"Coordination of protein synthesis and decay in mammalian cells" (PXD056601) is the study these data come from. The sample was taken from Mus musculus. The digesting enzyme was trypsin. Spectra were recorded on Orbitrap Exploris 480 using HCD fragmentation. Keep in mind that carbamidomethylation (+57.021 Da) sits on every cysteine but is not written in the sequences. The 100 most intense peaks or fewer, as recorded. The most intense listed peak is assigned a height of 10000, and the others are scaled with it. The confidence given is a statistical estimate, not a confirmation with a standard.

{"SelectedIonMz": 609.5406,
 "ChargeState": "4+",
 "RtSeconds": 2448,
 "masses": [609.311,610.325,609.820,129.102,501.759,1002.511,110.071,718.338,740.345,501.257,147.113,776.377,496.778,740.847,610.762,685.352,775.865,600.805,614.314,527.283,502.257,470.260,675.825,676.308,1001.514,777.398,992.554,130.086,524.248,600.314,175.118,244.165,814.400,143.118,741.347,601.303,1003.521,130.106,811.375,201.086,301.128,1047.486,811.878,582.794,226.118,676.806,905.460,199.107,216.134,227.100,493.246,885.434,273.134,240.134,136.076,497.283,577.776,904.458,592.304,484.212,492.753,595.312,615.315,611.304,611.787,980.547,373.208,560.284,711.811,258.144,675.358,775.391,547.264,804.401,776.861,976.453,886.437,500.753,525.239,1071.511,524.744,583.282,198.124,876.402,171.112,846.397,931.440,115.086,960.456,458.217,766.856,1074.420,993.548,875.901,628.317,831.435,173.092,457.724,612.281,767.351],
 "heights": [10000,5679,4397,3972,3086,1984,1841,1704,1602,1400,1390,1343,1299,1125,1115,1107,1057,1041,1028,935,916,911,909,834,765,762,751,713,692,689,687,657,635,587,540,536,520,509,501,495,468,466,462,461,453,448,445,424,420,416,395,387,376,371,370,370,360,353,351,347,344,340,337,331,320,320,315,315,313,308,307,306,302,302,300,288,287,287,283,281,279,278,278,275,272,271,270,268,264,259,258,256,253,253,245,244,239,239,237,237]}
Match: KKNQEAGHEAAGEEAAEASGPPEK (secure)
Modifications: none | Theoretical neutral mass: 2434.1361 Da | Error: -1.1 ppm | Intensity explained: 28% | Protein match: Cell growth-regulating nucleolar protein (Lyar, Q08288) | Protein's organism: Mus musculus | Observed mass: 2434.133 Da
Ions assigned: 110.071 (imm H); 129.102 (b(2) 2+); 130.086 (y(1)-NH3); 147.113 (y(1)); 258.144 (y(2)-H2O); 373.208 (y(3)); 470.260 (y(4)); 527.283 (y(5)); 582.794 (b(11) 2+); 611.304 (b(12) 2+); 614.314 (y(6)); 615.315 (y(6) 13C); 675.825 (b(13) 2+); 685.352 (y(7)); 740.345 (b(14) 2+); 740.847 (b(14) 2+ 13C); 741.347 (b(14) 2+ 13C2); 766.856 (b(15)-H2O 2+); 767.351 (b(15)-H2O 2+ 13C); 775.865 (b(15) 2+); 811.375 (b(16) 2+); 811.878 (b(16) 2+ 13C); 814.400 (y(8)); 875.901 (b(17) 2+); 876.402 (b(17) 2+ 13C); 885.434 (y(9)); 886.437 (y(9) 13C)